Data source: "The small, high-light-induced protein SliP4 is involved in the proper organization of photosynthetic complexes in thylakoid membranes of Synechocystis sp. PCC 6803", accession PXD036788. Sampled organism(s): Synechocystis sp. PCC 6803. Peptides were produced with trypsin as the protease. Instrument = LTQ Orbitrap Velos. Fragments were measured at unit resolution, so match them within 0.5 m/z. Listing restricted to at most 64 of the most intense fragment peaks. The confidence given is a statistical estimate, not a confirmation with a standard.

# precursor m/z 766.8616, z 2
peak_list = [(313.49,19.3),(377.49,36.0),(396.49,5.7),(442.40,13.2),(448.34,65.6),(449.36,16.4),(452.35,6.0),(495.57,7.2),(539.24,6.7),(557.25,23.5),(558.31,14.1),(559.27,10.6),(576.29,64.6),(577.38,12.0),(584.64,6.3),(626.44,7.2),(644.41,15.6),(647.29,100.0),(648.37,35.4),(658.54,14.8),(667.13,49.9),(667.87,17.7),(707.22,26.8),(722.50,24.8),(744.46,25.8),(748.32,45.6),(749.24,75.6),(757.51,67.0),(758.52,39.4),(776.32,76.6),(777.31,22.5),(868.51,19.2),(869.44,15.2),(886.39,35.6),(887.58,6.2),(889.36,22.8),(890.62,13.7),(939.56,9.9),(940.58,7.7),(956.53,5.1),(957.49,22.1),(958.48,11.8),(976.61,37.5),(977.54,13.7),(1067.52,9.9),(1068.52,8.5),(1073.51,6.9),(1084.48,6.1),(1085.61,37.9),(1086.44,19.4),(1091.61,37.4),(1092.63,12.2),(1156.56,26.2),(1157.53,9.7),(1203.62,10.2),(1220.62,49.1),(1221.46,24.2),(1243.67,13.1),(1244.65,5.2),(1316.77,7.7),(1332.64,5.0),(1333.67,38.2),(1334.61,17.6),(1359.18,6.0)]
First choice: AQLEN[Deamidated]SLEAQASDR
Conf.: firm, 99%
Formula: C61H101N19O27 | Explained intensity: 75% | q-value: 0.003 | Source protein: NAD(P)H-quinone oxidoreductase subunit O (ndhO, P74771) | Position in protein: 16-29 | Organism: Synechocystis sp.
Peak identities: {"y3+": 377.49, "b4+": 442.40, "y4+": 448.34, "y4+ isotope": 449.36, "b5-H2O+": 539.24, "b5+": 557.25, "y5+": 576.29, "y5+ isotope": 577.38, "b6-H2O+": 626.44, "b6+": 644.41, "y6+": 647.29, "y6+ isotope": 648.37, "y12-H2O++": 658.54, "y13-H2O++": 722.50, "b7+": 757.51, "b7+ isotope": 758.52, "y7+": 776.32, "y7+ isotope": 777.31, "b8-H2O+": 868.51, "b8+": 886.39, "b8+ isotope": 887.58, "y8+": 889.36, "b9-H2O+": 939.56, "b9+": 957.49, "b9+ isotope": 958.48, "y9+": 976.61, "y9+ isotope": 977.54, "b10-H2O+": 1067.52, "y10-H2O+": 1073.51, "b10+": 1085.61, "b10+ isotope": 1086.44, "y10+": 1091.61, "y10+ isotope": 1092.63, "b11+": 1156.56, "b11+ isotope": 1157.53, "y11-NH3+": 1203.62, "y11+": 1220.62, "y11+ isotope": 1221.46, "b12+": 1243.67, "b12+ isotope": 1244.65, "y12-NH3+": 1316.77, "y12+": 1333.67, "y12+ isotope": 1334.61}